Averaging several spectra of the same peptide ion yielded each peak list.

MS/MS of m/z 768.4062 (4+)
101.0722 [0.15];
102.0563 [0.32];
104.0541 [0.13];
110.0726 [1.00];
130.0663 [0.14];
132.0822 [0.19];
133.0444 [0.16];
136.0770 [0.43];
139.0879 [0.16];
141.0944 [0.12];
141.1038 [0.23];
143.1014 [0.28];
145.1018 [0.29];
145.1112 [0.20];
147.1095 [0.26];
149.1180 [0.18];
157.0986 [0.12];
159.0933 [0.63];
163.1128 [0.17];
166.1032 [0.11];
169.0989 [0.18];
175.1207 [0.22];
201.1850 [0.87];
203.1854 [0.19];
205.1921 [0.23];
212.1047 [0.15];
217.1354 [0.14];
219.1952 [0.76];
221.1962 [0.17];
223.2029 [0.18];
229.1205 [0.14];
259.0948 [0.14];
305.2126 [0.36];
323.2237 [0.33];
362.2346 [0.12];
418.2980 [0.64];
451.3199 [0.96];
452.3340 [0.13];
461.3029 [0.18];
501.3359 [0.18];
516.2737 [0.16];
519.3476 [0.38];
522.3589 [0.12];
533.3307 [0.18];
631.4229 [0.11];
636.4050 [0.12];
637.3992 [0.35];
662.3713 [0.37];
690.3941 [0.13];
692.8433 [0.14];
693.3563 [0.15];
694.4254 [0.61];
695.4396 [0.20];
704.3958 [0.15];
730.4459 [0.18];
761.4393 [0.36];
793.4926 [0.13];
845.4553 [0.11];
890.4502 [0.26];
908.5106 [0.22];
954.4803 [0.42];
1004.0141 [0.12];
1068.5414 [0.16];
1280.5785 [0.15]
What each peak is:
- 101.0722: imm Q
- 102.0563: imm E
- 133.0444: imm C(cam)
- 159.0933: imm W
- 305.2126: tag ion
- 418.2980: b1
- 451.3199: y1
- 501.3359: b2-H2O
- 519.3476: b2
- 637.3992: y2
- 694.4254: y3
- 695.4396: y3+i
- 704.3958: b9²⁺
- 730.4459: b4
- 793.4926: y4
- 890.4502: b12²⁺
- 954.4803: b13²⁺
- 1004.0141: b14²⁺
- 1068.5414: b15²⁺
Best match: (itraq8)-LTPNFSTWRPC(cam)DQVEAAVGWK(itraq8)
Reliability: 0.99
Modified residues: an iTRAQ 8-plex tag on the N-terminus, carbamidomethylation on C11 and an iTRAQ 8-plex tag on K21
Molecular formula: C125[13C]14H212N36[15N]2O38S
Calculated mass: 3069.5956 Da
From protein: Transketolase 2 (tktB, P33570)
Stretches of unproven order: P3-N4, F5-R9, P10-D12

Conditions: This sample is of Escherichia coli origin. Fragmented by HCD.